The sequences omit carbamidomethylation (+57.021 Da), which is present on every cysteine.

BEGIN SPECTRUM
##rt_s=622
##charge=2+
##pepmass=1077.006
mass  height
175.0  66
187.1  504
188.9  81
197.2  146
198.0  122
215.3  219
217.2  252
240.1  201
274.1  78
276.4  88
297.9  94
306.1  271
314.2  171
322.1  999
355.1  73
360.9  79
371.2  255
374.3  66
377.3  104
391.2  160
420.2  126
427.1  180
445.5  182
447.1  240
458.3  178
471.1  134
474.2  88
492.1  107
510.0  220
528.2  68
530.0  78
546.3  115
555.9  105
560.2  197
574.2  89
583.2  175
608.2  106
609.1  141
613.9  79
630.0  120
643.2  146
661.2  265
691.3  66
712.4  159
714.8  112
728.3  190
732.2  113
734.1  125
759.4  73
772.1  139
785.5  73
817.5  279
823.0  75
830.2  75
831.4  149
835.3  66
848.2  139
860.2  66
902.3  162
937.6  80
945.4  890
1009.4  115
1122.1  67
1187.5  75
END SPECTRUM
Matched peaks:
mz,ion
175.0,y1
322.1,y2
712.4,y5
1009.4,y8
215.3,b2
546.3,b5
661.2,b6
902.3,b8
785.5,b14 2+
420.2,y3-NH3
197.2,b2-H2O
528.2,b5-H2O
643.2,b6-H2O
187.1,a2
274.1,a3
Proposed sequence: TLSEDDLKEIPAEQM[+15.9949]DFR (0.99)
Mods: oxidation on M15
Molecular formula: C91H145N23O35S
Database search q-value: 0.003
Observed mass: 2151.997 Da
Order taken from the database: T1-L2, S3-D5, L7-K8, E9-I10, P11-E13, M15-D16

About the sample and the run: Cell line lysates digested to peptides, analysed on an Orbitrap Fusion Lumos; includes stable isotope labelled and PRM assays; these runs are reprocessed search results. Digestion was done with trypsin. Instrument of acquisition: Orbitrap Fusion Lumos. MS2 resolution: low (0.5 m/z tolerance).